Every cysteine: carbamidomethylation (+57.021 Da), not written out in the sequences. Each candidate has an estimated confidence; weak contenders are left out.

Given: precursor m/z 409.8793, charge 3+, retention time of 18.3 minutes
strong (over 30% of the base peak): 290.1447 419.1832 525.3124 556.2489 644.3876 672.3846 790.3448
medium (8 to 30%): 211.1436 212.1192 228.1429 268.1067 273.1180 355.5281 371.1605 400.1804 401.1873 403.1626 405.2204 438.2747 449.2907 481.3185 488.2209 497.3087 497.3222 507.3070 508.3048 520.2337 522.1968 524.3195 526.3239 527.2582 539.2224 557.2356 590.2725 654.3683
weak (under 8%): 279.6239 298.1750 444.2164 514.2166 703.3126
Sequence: ARPLSFHEDR (confidence 99%)
Chemical formula: C53H82N18O16
Theoretical neutral mass: 1226.6156 Da
Protein: Uronate isomerase (uxaC, B8H5V4)
Species: Caulobacter vibrioides
Order not shown by the fragments: A1-R2, P3-L4
Labelled peaks:
- 290.1447: y2
- 419.1832: y3
- 556.2489: y4
- 703.3126: y5
- 790.3448: y6
- 228.1429: b2
- 438.2747: b4
- 525.3124: b5
- 672.3846: b6
- 405.2204: b7(2+)
- 527.2582: b9(2+)
- 273.1180: y2-NH3
- 539.2224: y4-NH3
- 507.3070: b5-H2O
- 654.3683: b6-H2O
- 644.3876: a6
- 211.1436: internal-PL
- 298.1750: internal-PLS

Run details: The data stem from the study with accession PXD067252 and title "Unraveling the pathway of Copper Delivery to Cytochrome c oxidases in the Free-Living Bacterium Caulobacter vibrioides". In terms of species, the sample is from Caulobacter vibrioides NA1000. Proteins were proteolysed with trypsin. The peptides were measured on timsTOF Pro.